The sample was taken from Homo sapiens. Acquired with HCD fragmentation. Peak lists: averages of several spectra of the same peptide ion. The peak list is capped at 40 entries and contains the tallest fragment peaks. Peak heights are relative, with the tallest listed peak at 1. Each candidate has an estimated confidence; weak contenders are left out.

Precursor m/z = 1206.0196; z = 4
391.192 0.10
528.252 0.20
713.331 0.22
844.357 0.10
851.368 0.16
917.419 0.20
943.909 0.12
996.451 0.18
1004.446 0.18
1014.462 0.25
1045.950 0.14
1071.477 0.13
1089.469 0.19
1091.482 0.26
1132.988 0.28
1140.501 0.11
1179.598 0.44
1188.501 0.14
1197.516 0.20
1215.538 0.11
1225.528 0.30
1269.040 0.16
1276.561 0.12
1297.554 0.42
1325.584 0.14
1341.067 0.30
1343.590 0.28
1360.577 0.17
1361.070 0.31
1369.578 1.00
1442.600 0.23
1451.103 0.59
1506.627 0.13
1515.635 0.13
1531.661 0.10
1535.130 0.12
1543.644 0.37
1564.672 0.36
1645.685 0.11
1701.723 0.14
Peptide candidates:
  ETSGFGQHGLGSGQSTGFGQYGSGSGQSSGFGQHGSGSGQSSGFGQHESR, probability 99%
Modified residues: none
Chemical formula: C198H286N66O77
Intensity explained: 94%
Ions assigned: 1369.58 y29^2, 1451.10 y30^2, 1297.55 y27^2, 1543.64 y32^2, 1564.67 y16, 1361.07 y29-17^2, 1341.07 y28^2, 1225.53 y25^2, 1132.99 y23^2, 1343.59 b14, 1091.48 y10, 1014.46 b10, 1442.60 y30-17^2, 713.33 y6, 1197.52 b13-18, 917.42 y8, 528.25 y4, 1089.47 y22^2, 996.45 b10-18, 1004.45 y9, 1360.58 y29-18^2, 1269.04 y26^2, 851.37 y17^2, 1045.95 y21^2, 1188.50 y24-17^2, 1325.58 b14-18, 1701.72 y17, 1506.63 y31-17^2, 1071.48 b11, 943.91 y19^2, 1535.13 y32-17^2, 1276.56 y12, 1140.50 b12-18, 1645.69 y34^2, 1215.54 b13, 1531.66 b16, 391.19 y3, 844.36 b8